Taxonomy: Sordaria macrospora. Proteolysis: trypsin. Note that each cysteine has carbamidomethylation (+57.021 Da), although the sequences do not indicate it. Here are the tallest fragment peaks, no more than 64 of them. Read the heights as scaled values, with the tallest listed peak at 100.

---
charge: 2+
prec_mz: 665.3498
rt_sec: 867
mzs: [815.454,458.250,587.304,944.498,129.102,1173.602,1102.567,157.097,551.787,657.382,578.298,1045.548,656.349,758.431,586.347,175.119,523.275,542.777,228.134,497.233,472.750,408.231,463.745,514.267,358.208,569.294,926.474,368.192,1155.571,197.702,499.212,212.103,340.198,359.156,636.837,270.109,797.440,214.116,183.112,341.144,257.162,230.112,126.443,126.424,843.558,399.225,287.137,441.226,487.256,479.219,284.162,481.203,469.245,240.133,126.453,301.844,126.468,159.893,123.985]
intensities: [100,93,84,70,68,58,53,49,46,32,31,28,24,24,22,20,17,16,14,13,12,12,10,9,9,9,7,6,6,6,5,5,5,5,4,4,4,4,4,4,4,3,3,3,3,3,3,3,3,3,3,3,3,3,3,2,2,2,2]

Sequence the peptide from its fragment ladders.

Since the precursor at m/z 665.3498 has charge 2+, its neutral mass is 1328.685 Da.

With water plus a proton (19.018) as the starting point, the y ladder from the C-terminus reads:
y1 175.119: +156.101 = R
y3 458.250: +283.131 = a gap consistent with P + W
y4 586.347: +128.097 = K
y5 657.382: +71.035 = A
y6 758.431: +101.049 = T
y7 815.454: +57.023 = G
y8 944.498: +129.044 = E
y9 1045.548: +101.050 = T
y10 1102.567: +57.019 = G
y11 1173.602: +71.035 = A
Delta mass, final y ion to intact peptide (MH+): 156.09 = a gap consistent with R, or G + V

b ladder, starting at 1.007 for a proton, read from the N-terminus:
b? 157.097: +156.090 = a gap consistent with R, or G + V
b? 228.134: +71.037 = A
b? 1155.571: +927.437 = a gap, left open
Step from the last b ion to MH+ less water: 156.11 = R

Combined: [156.090 Da]AGTEGTAK[283.131 Da]R. These steps give only the mass of each gap.

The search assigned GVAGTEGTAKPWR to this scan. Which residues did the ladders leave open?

156.090: GV, 156.090 by calculation
283.131: PW, 283.132 by calculation
The peptide's calculated mass is 1328.684 Da.

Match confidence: near certain, 99%
Identified fragments:
  129.102 a2
  157.097 b2
  175.119 y1
  212.103 internal AGT-H2O
  228.134 b3
  230.112 internal AGT
  358.208 internal GTAK
  359.156 internal AGTE
  368.192 b5-H2O
  399.225 y7-H2O^2+
  408.231 y7^2+
  441.226 y3-NH3
  458.250 y3
  463.745 y8-H2O^2+
  472.750 y8^2+
  497.233 b6-H2O
  514.267 y9-H2O^2+
  523.275 y9^2+
  542.777 y10-H2O^2+
  551.787 y10^2+
  569.294 b12-H2O^2+
  578.298 b12^2+
  586.347 y4
  587.304 y11^2+
  636.837 y12^2+
  656.349 p-H2O^2+
  657.382 y5
  758.431 y6
  797.440 y7-H2O
  815.454 y7
  926.474 y8-H2O
  944.498 y8
  1045.548 y9
  1102.567 y10
  1155.571 b12
  1173.602 y11